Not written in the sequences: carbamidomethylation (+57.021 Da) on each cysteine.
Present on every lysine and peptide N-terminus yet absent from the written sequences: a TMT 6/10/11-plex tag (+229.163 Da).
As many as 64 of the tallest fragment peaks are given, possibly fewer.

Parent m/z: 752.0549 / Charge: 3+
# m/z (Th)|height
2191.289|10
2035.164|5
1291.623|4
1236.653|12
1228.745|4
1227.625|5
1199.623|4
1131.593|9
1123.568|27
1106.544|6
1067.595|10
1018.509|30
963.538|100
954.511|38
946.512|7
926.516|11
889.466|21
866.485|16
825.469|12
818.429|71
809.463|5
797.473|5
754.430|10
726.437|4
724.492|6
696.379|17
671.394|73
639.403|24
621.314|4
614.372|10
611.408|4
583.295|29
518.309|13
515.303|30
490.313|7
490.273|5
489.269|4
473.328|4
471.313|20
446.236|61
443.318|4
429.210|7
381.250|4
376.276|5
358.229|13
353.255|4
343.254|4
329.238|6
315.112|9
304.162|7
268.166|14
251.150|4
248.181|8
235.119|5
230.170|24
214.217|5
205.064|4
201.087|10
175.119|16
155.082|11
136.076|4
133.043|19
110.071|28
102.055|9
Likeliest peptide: LGDVGM[+15.9949]AELCPGLLHPSSR - 99%
Modified residues: oxidation on M6
Elemental formula: C93[13C]4H161N26[15N]O30S2
Calculated mass: 2253.1449 Da
Matched intensity: 81%
Cleavages seen: 15 of 18
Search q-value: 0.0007
Measured neutral mass: 2253.143 Da
Order taken from the database: G2-D3, P16-S18
Fragment assignments: 963.538 y9; 671.394 b5; 818.429 b6; 446.236 y4; 954.511 b8-64; 515.303 b3; 1018.509 b8; 583.295 y5; 110.071 imm(H); 1123.568 y10; 230.170 whole tag; 889.466 b7; 133.043 imm(C(cam)); 696.379 y6; 175.119 y1; 866.485 y8; 268.166 internal-PGL; 518.309 internal-PGLLH; 1236.653 y11; 825.469 b7-64; 155.082 internal-PG; 201.087 internal-AE; 1067.595 b9-64; 614.372 b4; 754.430 b6-64; 315.112 internal-CPG; 102.055 imm(E); 1131.593 b9; 946.512 y9-17; 429.210 y4-17; 1106.544 y10-17; 809.463 y7; 235.119 internal-HP; 1227.625 b10-64; 1291.623 b10; 343.254 b1; 381.250 internal-PGLL; 251.150 internal-LH; 205.064 internal-GM[+15.9949]

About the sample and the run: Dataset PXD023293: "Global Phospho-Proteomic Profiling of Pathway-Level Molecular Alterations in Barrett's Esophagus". Organism of origin: Homo sapiens. The sample: material: esophageal biopsy; multiplexed: Barrett's esophagus, paired adjacent normal and non-Barrett's control biopsies. Digestion enzyme: trypsin. Instrument = Q Exactive HF-X. These are deconvoluted peaks, so an ion of higher charge, the precursor included, can appear at its 1+ m/z.